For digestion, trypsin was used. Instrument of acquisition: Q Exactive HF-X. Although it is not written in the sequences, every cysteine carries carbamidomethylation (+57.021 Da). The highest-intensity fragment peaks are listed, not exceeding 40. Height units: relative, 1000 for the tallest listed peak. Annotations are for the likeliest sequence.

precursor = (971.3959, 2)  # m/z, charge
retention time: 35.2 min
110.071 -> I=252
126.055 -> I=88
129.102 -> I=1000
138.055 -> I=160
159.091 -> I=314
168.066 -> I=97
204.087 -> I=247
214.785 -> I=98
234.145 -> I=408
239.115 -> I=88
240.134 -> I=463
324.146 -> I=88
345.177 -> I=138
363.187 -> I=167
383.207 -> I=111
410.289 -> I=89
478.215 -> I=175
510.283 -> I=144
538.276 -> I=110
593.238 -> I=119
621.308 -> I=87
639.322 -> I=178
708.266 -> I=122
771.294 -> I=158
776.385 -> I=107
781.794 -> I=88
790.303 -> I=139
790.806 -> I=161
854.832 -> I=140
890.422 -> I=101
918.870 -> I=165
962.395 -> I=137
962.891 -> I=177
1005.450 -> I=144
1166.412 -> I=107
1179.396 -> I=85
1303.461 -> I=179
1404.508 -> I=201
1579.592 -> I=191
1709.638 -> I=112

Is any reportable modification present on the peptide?
No, none.

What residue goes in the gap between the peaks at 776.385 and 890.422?
For a gap of 114.037, the match is asparagine (N), with residue mass 114.043.

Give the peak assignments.
234.145 [y2], 363.187 [y3], 478.215 [y4], 593.238 [y5], 708.266 [y6], 1166.412 [y10], 1303.461 [y11], 1404.508 [y12], 771.294 [y13^2], 538.276 [b4], 639.322 [b5], 776.385 [b6], 890.422 [b7], 1005.450 [b8], 1579.592 [b13], 790.303 [b13^2], 854.832 [b14^2], 918.870 [b15^2], 345.177 [y3-H2O], 1709.638 [y14-H2O], 383.207 [b3-H2O], 621.308 [b5-H2O], 781.794 [b13-NH3^2], 510.283 [a4], 962.395 [p-H2O^2], 962.891 [p-NH3^2], 239.115 [internal HT], 324.146 [internal WH], 110.071 [H immonium], 159.091 [W immonium], 790.806 [b13^2 iso1]

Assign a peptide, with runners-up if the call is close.
LTWHTHNDNDDDDEKS - high, 99%